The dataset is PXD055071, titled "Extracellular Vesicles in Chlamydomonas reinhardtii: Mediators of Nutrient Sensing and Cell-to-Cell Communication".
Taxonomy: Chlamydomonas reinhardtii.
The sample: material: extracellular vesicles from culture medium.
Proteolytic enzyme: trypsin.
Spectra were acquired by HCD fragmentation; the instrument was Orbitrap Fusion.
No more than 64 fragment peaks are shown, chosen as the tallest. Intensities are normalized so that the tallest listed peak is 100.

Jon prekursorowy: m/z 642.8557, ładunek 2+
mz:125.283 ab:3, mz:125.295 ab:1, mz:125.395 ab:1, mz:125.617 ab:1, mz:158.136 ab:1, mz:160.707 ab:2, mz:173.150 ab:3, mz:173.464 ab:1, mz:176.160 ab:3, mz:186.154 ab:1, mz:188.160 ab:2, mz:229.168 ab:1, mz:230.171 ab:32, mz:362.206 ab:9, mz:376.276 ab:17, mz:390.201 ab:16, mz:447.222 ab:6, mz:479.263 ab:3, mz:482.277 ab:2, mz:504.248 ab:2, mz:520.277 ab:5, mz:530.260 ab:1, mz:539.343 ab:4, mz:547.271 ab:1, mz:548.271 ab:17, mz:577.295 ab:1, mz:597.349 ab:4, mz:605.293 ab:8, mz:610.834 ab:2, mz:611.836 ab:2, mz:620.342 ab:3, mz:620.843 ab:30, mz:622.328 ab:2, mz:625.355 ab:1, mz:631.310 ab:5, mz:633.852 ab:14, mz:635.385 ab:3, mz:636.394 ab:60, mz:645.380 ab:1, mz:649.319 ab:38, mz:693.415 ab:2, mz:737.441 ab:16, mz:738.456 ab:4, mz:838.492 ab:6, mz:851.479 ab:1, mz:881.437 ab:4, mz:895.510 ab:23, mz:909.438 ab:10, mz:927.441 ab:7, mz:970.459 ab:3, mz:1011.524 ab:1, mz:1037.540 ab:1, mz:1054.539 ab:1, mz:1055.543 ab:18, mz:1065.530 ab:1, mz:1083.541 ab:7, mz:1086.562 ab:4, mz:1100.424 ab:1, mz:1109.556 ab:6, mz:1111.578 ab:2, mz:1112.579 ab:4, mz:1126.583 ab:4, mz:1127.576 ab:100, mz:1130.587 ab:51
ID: [TMT6plex]-C[Carbamidomethyl]GTTPYK[TMT6plex]
Probability: 99%
Other contenders: none close
Modified residues: a TMT 6/10/11-plex tag on the N-terminus, carbamidomethylation on C1 and a TMT 6/10/11-plex tag on K7
Calculated monoisotopic mass: 1283.6950 Da
Share of listed intensity explained: 48%
Backbone bonds with an ion: 6 of 6
Source protein: Pherophorin domain-containing protein (CHLRE_17g705500v5, A0A2K3CP83)
Protein positions: 62-68
Species: Chlamydomonas reinhardtii
Residues the ladder does not order: none
Peaks accounted for: 636.394 (y3), 649.319 (b4), 230.171 (whole tag), 895.510 (y6), 548.271 (b3), 376.276 (y1), 390.201 (b1), 737.441 (y4), 633.852 (precursor-H2O^2), 909.438 (b6), 362.206 (a1), 447.222 (b2), 838.492 (y5), 520.277 (a3), 631.310 (b4-H2O), 881.437 (a6), 539.343 (y2), 530.260 (b3-H2O)